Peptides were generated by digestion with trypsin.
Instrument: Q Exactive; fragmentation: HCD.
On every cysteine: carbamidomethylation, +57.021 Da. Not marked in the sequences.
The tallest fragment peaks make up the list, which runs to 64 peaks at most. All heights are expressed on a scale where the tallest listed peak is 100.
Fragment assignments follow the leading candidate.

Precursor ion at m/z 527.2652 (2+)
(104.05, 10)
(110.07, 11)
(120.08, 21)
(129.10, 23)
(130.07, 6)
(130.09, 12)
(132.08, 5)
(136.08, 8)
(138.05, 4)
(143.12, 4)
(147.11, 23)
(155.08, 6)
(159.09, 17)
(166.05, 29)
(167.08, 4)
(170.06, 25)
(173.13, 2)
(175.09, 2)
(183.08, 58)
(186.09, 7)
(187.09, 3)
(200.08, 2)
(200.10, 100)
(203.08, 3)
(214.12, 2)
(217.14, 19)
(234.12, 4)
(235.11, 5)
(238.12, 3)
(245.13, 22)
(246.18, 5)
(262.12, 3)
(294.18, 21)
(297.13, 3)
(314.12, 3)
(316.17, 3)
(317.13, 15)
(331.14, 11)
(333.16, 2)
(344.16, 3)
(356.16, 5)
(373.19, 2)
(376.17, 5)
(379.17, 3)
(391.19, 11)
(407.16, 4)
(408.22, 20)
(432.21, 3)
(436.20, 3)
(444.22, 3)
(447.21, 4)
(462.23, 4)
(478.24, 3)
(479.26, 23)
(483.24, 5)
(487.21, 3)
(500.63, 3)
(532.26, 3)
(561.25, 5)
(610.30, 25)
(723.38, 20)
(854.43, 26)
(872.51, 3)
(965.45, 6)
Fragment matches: M immonium 104.05, F immonium 120.08, y1-H2O 129.10, y1-NH3 130.09, y1 147.11, internal MA-CO 175.09, b2-NH3 183.08, internal AN 186.09, b2 200.10, internal MA 203.08, internal ML-CO 217.14, internal NF-CO 234.12, internal ML 245.13, internal NF 262.12, y2 294.18, b3-NH3 314.12, internal LMA 316.17, internal MAN 317.13, b3 331.14, internal ANF 333.16, internal QML 373.19, internal MLM 376.17, y3-NH3 391.19, y3 408.22, y4-NH3 462.23, y4 479.26, y5 610.30, y6 723.38, y7 854.43, y8-NH3 965.45
Likeliest peptide: AQMLMANFK
Confidence: 0.99
Mods: none
Error: +1.1 ppm
Explained intensity: 72%
Order not shown by the fragments: A1-Q2